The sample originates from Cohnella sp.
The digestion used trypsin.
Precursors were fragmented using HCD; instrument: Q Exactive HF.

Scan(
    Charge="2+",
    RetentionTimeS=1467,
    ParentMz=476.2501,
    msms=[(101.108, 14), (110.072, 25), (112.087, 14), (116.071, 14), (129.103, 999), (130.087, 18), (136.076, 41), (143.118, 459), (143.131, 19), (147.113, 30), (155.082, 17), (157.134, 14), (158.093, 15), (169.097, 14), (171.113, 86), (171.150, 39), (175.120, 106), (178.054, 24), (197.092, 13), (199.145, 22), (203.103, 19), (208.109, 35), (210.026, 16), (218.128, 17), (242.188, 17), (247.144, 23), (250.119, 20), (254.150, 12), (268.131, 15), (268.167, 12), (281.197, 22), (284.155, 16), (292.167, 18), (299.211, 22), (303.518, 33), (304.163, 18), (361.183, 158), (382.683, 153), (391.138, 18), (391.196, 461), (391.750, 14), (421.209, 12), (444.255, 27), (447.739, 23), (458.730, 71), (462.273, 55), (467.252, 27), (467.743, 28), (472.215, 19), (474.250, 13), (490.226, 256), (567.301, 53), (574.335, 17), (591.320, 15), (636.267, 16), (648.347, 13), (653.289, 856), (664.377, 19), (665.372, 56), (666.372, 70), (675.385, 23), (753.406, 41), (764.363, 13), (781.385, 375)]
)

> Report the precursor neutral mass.
Taking the proton mass 1.00728 off the m/z and then multiplying by 2 gives 950.486 Da.

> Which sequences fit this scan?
{"GIKYEGER": "high, 99%"}

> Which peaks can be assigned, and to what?
y1 = 175.12, y2 = 304.16, y3 = 361.18, y4 = 490.23, y5 = 653.29, y6 = 781.39, y6^2 = 391.20, y7^2 = 447.74, b2 = 171.11, b3 = 299.21, b4 = 462.27, b5 = 591.32, b6 = 648.35, y1-NH3 = 158.09, y4-H2O = 472.22, y5-NH3 = 636.27, y6-NH3 = 764.36, y6-NH3^2 = 382.68, b3-H2O = 281.20, b4-H2O = 444.26, a2 = 143.12, prec-H2O^2 = 467.25, prec-NH3^2 = 467.74, int(IK) = 242.19, int(KY) = 292.17, int(KYE) = 421.21, imm(K) = 101.11, imm(R-NH3) = 112.09, imm(Y) = 136.08

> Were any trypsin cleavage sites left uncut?
The sequence shows 1: after K3.

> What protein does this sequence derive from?
Large ribosomal subunit protein uL6 (rplF, A0A3D9HUM1, Cohnella phaseoli), residues 161 to 168; it is shared, with other genes numbering 1.

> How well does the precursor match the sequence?
The computed m/z is 476.2483; the error is therefore +3.7 ppm.